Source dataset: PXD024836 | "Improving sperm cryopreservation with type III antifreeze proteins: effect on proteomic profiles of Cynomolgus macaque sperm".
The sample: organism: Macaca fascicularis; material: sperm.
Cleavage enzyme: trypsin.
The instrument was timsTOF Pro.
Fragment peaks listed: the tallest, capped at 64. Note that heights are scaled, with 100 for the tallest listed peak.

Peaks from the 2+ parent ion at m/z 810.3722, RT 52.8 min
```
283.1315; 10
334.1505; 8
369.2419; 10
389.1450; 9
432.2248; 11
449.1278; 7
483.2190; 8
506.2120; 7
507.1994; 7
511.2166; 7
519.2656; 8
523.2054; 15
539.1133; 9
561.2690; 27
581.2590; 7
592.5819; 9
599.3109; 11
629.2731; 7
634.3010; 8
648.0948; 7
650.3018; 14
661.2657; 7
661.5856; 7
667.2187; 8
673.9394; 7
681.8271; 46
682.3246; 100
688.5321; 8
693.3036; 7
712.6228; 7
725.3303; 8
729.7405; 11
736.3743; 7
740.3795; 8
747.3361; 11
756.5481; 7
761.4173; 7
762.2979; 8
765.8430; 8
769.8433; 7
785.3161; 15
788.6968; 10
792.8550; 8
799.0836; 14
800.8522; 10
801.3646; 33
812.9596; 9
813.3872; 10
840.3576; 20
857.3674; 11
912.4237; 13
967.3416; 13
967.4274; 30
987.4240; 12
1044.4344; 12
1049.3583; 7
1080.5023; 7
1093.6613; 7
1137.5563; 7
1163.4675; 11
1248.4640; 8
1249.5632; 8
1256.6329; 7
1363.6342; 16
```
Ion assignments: y3+ at 432.2248, y4+ at 561.2690, y5+ at 747.3361, y7+ at 967.4274, y8+ at 1080.5023, y9+ at 1137.5563, y11++ at 681.8271, b4+ at 483.2190, b5-NH3+ at 523.2054, b7-NH3+ at 693.3036, p-H2O++ at 801.3646
Candidate: QEPQGLGYWEAWR
ID confidence: favoured
Precursor neutral mass: 1618.730 Da